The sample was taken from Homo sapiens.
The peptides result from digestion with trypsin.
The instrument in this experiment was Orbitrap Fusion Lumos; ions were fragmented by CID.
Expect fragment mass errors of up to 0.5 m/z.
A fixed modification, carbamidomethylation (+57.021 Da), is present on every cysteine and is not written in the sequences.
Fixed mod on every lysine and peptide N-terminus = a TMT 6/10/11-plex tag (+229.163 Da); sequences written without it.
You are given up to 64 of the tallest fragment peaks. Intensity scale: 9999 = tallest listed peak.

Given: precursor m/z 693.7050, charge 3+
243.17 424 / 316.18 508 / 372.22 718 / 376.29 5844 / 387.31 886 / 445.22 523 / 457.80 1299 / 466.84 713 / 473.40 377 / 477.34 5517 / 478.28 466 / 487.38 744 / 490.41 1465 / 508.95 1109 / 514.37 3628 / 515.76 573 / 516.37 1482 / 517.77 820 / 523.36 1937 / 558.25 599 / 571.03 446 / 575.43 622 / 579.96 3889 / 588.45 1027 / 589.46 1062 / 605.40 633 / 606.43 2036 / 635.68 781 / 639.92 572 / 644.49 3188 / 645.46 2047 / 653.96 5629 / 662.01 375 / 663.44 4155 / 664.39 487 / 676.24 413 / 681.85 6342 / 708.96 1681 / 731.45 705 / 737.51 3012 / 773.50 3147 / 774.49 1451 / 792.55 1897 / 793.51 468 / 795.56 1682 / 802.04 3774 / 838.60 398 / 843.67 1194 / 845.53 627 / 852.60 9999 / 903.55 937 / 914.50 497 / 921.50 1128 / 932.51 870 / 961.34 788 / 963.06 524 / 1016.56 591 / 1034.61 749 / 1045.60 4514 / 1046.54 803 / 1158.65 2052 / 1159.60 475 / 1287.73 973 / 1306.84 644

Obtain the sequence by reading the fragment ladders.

The neutral mass calculated from the precursor m/z 693.7050 and charge 3+ is 2078.093 Da.

Stepping through the y ions from the C-terminus, beginning from water plus a proton (19.018):
y1 376.29: +357.27 = K(+229.16)
y2 477.34: +101.05 = T
y3 606.43: +129.09 = E
y4 663.44: +57.01 = G
y5 792.55: +129.11 = E
y6 921.50: +128.95 = E
y7 1034.61: +113.11 = L/I
Subtracting the last y ion from MH+: 1044.49 = a gap of unknown composition

b ladder, read from the N-terminal end, beginning with a proton (1.007):
b2 445.22: +444.21 = a gap that may be N + T, or Q + S, after taking off the terminal +229.16 (this step gives no order)
b3 516.37: +71.15 = A
b5 731.45: +215.08 = a gap that may be N + T, or Q + S (this step gives no order)
b6 845.53: +114.08 = N
b7 932.51: +86.98 = S
b8 1045.60: +113.09 = L/I
b9 1158.65: +113.05 = L/I
b10 1287.73: +129.08 = E

Sequence with mass gaps: [444.21]A[215.08]NSLLEEGETK. Mass does not tell L from I, so L stands for either.

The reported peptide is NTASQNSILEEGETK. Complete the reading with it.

- (+229.16)-NT: calculated 444.254, observed 444.21
- SQ: calculated 215.091, observed 215.08
Total: 2078.090 Da calculated, 2078.093 Da from the precursor.

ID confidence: 99%
Assignments:
316.18 → a1
376.29 → y1
445.22 → b2
457.80 → b7-18^2
466.84 → b7^2
477.34 → y2
478.28 → y2 13C
508.95 → y7-18^2
514.37 → b8-18^2
516.37 → b3
517.77 → y7^2
523.36 → b8^2
571.03 → b9-18^2
575.43 → a4
579.96 → b9^2
588.45 → y3-18
589.46 → y3-17
606.43 → y3
644.49 → b10^2
663.44 → y4
664.39 → y4 13C
708.96 → b11^2
731.45 → b5
737.51 → b12^2
773.50 → y12-18^2
792.55 → y5
793.51 → y5 13C
802.04 → b13^2
843.67 → b14-18^2
845.53 → b6
852.60 → b14^2
903.55 → y6-18
914.50 → b7-18
921.50 → y6
932.51 → b7
1016.56 → y7-18
1034.61 → y7
1045.60 → b8
1046.54 → b8 13C
1158.65 → b9
1159.60 → b9 13C
1287.73 → b10